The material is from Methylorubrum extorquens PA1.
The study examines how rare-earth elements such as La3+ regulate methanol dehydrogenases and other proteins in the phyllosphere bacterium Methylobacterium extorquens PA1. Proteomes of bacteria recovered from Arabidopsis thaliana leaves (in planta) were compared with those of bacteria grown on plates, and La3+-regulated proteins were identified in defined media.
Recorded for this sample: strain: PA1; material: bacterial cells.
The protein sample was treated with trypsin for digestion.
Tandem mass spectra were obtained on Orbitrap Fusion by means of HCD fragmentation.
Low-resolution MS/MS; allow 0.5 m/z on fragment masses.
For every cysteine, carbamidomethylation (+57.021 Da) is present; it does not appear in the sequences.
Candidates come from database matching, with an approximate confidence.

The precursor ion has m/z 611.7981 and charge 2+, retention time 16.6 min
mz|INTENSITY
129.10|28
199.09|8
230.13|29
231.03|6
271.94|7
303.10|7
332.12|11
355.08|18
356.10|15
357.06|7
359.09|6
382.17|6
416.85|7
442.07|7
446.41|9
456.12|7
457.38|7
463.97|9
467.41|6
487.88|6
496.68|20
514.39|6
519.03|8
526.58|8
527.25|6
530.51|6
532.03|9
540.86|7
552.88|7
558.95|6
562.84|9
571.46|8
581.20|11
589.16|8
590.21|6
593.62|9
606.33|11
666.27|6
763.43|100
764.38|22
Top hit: TETKPFCSPR
How sure: 0.99
Calculated mass: 1221.5812 Da | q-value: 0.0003 | Source protein: DNA gyrase inhibitor YacG (yacG, A9W613) | Organism: Methylorubrum extorquens | Neutral mass: 1221.582 Da
Peak annotations: 332.12 b3, 359.09 y3, 382.17 y6^2+, 442.07 b4-H2O, 446.41 y7^2+, 496.68 y8^2+, 519.03 y4, 666.27 y5, 763.43 y6, 764.38 y6 M+1